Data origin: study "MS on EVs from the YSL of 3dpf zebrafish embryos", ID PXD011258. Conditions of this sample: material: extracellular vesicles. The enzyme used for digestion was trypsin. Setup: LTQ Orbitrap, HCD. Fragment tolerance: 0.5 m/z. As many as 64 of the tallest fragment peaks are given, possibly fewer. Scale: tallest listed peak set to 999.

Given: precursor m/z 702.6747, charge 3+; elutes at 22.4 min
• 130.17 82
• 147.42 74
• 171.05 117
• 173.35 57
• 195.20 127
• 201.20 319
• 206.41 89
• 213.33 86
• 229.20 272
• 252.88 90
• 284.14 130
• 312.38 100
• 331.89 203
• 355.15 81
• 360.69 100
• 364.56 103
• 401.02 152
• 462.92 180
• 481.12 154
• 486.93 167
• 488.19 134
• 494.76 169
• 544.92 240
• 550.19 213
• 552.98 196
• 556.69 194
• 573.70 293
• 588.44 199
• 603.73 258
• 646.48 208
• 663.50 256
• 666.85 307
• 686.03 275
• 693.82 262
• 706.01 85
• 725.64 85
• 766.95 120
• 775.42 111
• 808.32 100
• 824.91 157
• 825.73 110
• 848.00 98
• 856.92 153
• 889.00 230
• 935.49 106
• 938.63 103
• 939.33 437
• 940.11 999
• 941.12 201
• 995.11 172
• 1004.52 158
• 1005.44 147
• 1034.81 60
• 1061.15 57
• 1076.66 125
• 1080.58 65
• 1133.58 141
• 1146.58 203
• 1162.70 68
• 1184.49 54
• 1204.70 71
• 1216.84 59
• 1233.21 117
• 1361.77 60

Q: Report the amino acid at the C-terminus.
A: It is lysine (K).

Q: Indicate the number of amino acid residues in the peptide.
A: A total of 18 residues.

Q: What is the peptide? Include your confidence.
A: VETEDAEQKETAEKEEIK
Confidence: 0.99

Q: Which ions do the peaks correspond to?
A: 195.20 (y3^2+); 646.48 (y5); 775.42 (y6); 1076.66 (y9); 1204.70 (y10); 488.19 (y12^3+); 766.95 (y13^2+); 824.91 (y14^2+); 550.19 (y14^3+); 889.00 (y15^2+); 939.33 (y16^2+); 229.20 (b2); 130.17 (y1-NH3); 995.11 (y17-H2O^2+); 201.20 (a2)